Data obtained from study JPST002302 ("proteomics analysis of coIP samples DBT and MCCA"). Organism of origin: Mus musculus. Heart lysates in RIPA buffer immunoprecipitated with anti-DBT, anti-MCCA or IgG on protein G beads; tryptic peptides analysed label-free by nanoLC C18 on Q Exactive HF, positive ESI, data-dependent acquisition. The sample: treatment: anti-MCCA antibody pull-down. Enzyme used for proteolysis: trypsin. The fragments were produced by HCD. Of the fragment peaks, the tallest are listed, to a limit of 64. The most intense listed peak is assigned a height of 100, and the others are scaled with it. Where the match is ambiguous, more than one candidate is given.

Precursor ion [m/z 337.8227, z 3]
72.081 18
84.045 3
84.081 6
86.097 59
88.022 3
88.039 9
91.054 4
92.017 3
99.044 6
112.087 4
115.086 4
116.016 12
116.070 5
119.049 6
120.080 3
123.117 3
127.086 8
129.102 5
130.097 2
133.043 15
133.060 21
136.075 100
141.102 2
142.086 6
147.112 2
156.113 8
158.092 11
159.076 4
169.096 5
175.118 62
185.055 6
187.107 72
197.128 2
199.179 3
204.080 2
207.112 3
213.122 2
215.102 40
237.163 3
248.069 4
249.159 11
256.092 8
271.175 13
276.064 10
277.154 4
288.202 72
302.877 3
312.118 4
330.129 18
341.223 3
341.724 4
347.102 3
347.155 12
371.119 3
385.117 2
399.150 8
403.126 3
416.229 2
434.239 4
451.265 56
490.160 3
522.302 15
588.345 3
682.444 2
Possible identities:
1. DVDC[Carbamidomethyl]AYLR | firm, 99%
PTMs: carbamidomethylation on C4; Chemical formula: C42H66N12O15S; Calculated monoisotopic mass: 1010.4491 Da; Precursor error: -2.8 ppm; Explained intensity: 76%; Bonds covered: 6 of 7; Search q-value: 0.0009; Stretches of unproven order: D1-V2
Assigned peaks: 72.081 = immonium V; 86.097 = immonium L/I; 88.039 = a_1+; 112.087 = immonium R-NH3; 133.043 = immonium C(cam); 136.075 = immonium Y; 158.092 = y_1-NH3+; 175.118 = y_1+; 187.107 = a_2+; 215.102 = b_2+; 248.069 = internal DC[Carbamidomethyl]-CO; 249.159 = internal YL-CO; 271.175 = y_2-NH3+; 276.064 = internal DC[Carbamidomethyl]; 277.154 = internal YL; 288.202 = y_2+; 312.118 = b_3-H2O+; 330.129 = b_3+; 347.102 = internal DC[Carbamidomethyl]A; 434.239 = y_3-NH3+; 451.265 = y_3+; 490.160 = b_4+; 522.302 = y_4+